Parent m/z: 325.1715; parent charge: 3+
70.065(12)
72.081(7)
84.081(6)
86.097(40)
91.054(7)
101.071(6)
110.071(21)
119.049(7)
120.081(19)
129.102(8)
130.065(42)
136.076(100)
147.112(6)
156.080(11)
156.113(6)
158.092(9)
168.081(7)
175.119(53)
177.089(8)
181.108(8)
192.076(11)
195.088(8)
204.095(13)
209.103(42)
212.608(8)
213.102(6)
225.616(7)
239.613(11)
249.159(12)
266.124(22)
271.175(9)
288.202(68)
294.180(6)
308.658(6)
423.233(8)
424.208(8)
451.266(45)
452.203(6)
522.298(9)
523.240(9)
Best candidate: AHGWAYIR [confident]
Modifications: none; Molecular formula: C46H64N14O10; Precursor mass error: -0.3 ppm; Matched intensity: 66%; Source protein: Pyruvate dehydrogenase E1 component subunit alpha (MEDL_43508, A0A8S3THU1); Position in protein: 115-122; Organism: Mytilus edulis; Precursor neutral mass: 972.493 Da
Ions assigned: [(86.097, "imm(L/I)"), (110.071, "imm(H)"), (136.076, "imm(Y)"), (158.092, "y1-NH3+"), (175.119, "y1+"), (181.108, "a2+"), (195.088, "int. HG"), (209.103, "b2+"), (266.124, "b3+"), (271.175, "y2-NH3+"), (288.202, "y2+"), (424.208, "a4+"), (451.266, "y3+"), (452.203, "b4+"), (522.298, "y4+"), (523.240, "b5+")]

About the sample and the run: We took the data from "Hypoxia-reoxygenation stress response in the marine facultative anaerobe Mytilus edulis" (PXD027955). The sample comes from Mytilus edulis. Recorded for this sample: material: digestive gland mitochondria; extract: phosphoprotein enrichment; treatment: normoxic control. The sample was digested using trypsin. The peptides were measured on Q Exactive.